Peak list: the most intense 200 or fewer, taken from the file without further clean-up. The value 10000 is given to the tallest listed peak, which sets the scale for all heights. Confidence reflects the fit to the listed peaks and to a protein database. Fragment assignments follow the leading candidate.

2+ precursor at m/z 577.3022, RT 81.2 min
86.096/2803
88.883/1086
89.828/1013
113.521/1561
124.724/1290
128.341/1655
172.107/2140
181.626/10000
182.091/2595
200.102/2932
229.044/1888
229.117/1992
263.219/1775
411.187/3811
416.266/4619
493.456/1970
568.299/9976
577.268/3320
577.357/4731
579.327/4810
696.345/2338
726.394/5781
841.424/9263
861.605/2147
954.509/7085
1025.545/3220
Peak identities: 416.266 [y(4)], 579.327 [y(5) +Y], 726.394 [y(6) +F], 841.424 [y(7) +D], 954.509 [y(8) +L], 1025.545 [y(9) +A], 200.102 [b(2) +QA], 182.091 [b(2)-18], 411.187 [b(4)-17], 172.107 [a(2)], 568.299 [p-18^2], 229.117 [LD internal], 86.096 [imm(L/I)]
Peptide: QALDFYGALR
Posterior probability: 99%
PTMs: none
Bonds covered: 6 of 9
Neutral mass: 1152.590 Da
Cleavage: one end was not made by the enzyme
Residues whose order the peaks leave open: G7-R10

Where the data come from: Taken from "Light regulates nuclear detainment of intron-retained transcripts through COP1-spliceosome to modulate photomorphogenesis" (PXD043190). organism=Arabidopsis thaliana. Proteins were proteolysed with trypsin. These are HCD spectra acquired on Orbitrap Fusion.